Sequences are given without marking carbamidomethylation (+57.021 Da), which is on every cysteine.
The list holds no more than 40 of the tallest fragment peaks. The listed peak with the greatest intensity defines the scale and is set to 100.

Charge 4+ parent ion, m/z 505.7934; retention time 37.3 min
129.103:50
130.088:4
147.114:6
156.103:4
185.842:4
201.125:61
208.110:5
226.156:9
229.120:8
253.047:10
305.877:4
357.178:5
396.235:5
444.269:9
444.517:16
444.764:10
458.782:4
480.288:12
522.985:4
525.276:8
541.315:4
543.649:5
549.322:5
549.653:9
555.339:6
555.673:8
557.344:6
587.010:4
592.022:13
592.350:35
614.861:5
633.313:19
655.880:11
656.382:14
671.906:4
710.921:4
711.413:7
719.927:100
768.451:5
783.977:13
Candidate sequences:
* DIQPKPLDRAEILRVEK (confidence 0.99)
PTMs: none
Precursor error: -1.6 ppm
Explained intensity: 62%
Cleavages seen: 8 of 16
Assignments: [(129.103, "y1-H2O"), (130.088, "y1-NH3"), (147.114, "y1"), (201.125, "a2"), (226.156, "int. PK"), (229.120, "b2"), (357.178, "b3"), (480.288, "y12(3+)"), (522.985, "y13(3+)"), (549.322, "b14(3+)"), (549.653, "b14(3+)+i"), (555.339, "y14(3+)"), (555.673, "y14(3+)+i"), (557.344, "y9(2+)"), (614.861, "y10(2+)"), (710.921, "y12-H2O(2+)"), (711.413, "y12-NH3(2+)"), (719.927, "y12(2+)"), (783.977, "y13(2+)")]

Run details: enzyme=trypsin. Which instrument and fragmentation? Orbitrap Exploris 480 and HCD.